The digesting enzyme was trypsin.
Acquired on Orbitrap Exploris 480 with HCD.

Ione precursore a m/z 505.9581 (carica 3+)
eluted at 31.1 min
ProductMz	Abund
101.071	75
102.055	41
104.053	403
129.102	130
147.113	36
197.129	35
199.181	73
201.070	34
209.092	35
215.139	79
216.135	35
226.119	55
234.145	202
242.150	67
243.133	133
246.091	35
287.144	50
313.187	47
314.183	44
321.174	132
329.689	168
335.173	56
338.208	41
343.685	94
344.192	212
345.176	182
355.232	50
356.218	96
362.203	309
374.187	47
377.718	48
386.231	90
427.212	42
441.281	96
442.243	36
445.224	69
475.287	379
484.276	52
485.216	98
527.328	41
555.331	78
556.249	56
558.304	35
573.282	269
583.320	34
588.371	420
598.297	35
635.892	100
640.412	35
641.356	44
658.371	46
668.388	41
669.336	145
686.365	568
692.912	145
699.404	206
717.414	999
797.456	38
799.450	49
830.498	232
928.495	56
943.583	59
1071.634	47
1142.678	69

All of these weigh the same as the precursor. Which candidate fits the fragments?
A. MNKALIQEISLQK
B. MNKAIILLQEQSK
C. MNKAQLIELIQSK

C, which is MNKAQLIELIQSK. A count of matched b and y ions gives 14 for A, 11 for B and 21 for C.

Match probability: 0.99
Ions assigned: 101.07 = Q immonium, 102.06 = E immonium, 104.05 = M immonium, 129.10 = y1-H2O+, 147.11 = y1+, 215.14 = internal-IE-CO, 216.14 = y2-H2O+, 234.15 = y2+, 242.15 = internal-QL, 243.13 = internal-IE, 246.09 = b2+, 287.14 = b5++, 313.19 = internal-AQL, 314.18 = internal-NKA, 335.17 = b6-NH3++, 338.21 = internal-LIE-H2O, 343.69 = b6++, 344.19 = y3-H2O+, 345.18 = y3-NH3+, 355.23 = internal-QLI, 356.22 = internal-LIE, 362.20 = y3+, 374.19 = b3+, 427.21 = b4-H2O+, 441.28 = internal-KAQL, 442.24 = internal-NKAQ, 445.22 = b4+, 475.29 = y4+, 484.28 = internal-QLIE, 556.25 = b5-NH3+, 573.28 = b5+, 588.37 = y5+, 635.89 = y11++, 658.37 = a6+, 669.34 = b6-NH3+, 686.37 = b6+, 692.91 = y12++, 699.40 = y6-H2O+, 717.41 = y6+, 799.45 = b7+, 830.50 = y7+, 928.50 = b8+, 943.58 = y8+, 1071.63 = y9+, 1142.68 = y10+